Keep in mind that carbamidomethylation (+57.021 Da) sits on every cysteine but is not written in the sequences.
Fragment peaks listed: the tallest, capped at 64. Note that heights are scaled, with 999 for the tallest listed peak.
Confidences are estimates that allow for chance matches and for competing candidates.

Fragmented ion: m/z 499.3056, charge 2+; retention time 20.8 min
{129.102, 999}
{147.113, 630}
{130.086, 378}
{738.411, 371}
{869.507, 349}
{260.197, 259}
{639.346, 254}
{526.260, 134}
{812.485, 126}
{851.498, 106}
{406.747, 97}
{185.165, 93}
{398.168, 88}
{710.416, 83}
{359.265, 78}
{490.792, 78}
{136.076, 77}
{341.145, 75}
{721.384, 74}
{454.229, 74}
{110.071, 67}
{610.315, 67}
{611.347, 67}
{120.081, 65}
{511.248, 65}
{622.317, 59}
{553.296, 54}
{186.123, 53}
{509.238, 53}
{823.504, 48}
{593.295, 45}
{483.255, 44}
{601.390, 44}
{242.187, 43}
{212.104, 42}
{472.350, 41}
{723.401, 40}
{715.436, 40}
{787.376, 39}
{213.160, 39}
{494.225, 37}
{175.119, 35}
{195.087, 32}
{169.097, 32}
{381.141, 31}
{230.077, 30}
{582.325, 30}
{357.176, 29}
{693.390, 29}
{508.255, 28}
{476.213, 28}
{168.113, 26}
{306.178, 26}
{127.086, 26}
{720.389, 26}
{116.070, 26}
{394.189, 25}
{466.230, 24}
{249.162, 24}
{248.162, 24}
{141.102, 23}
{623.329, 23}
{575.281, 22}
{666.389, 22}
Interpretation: KGPNEIVLK (secure, 99%)
Modifications: none
Calculated mass: 996.5968 Da
Neutral mass: 996.597 Da
Order taken from the database: none
Labelled peaks:
{129.102, 999} <y1-H2O>
{147.113, 630} <y1>
{130.086, 378} <y1-NH3>
{738.411, 371} <b7>
{869.507, 349} <y8>
{260.197, 259} <y2>
{639.346, 254} <b6>
{526.260, 134} <b5>
{812.485, 126} <y7>
{851.498, 106} <b8>
{406.747, 97} <y7++>
{185.165, 93} <internal-IV-CO>
{398.168, 88} <internal-GPNE>
{710.416, 83} <a7>
{359.265, 78} <y3>
{490.792, 78} <precursor-NH3++>
{136.076, 77} <n/a>
{341.145, 75} <internal-PNE>
{721.384, 74} <b7-NH3>
{454.229, 74} <internal-PNEI>
{110.071, 67} <n/a>
{610.315, 67} <n/a>
{611.347, 67} <a6>
{120.081, 65} <n/a>
{511.248, 65} <n/a>
{622.317, 59} <b6-NH3>
{553.296, 54} <internal-PNEIV>
{186.123, 53} <b2>
{509.238, 53} <b5-NH3>
{823.504, 48} <a8>
{593.295, 45} <n/a>
{483.255, 44} <n/a>
{601.390, 44} <y5>
{242.187, 43} <y2-H2O>
{212.104, 42} <internal-PN>
{472.350, 41} <y4>
{723.401, 40} <n/a>
{715.436, 40} <y6>
{787.376, 39} <n/a>
{213.160, 39} <internal-IV>
{494.225, 37} <n/a>
{175.119, 35} <n/a>
{195.087, 32} <n/a>
{169.097, 32} <b2-NH3>
{381.141, 31} <n/a>
{230.077, 30} <n/a>
{582.325, 30} <n/a>
{357.176, 29} <internal-NEI>
{693.390, 29} <n/a>
{508.255, 28} <b5-H2O>
{476.213, 28} <n/a>
{168.113, 26} <b2-H2O>
{306.178, 26} <n/a>
{127.086, 26} <n/a>
{720.389, 26} <n/a>
{116.070, 26} <n/a>
{394.189, 25} <n/a>
{466.230, 24} <n/a>
{249.162, 24} <n/a>
{248.162, 24} <n/a>
{141.102, 23} <n/a>
{623.329, 23} <n/a>
{575.281, 22} <n/a>
{666.389, 22} <n/a>

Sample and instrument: The sample was digested using trypsin. The technique used to fragment the peptides was HCD.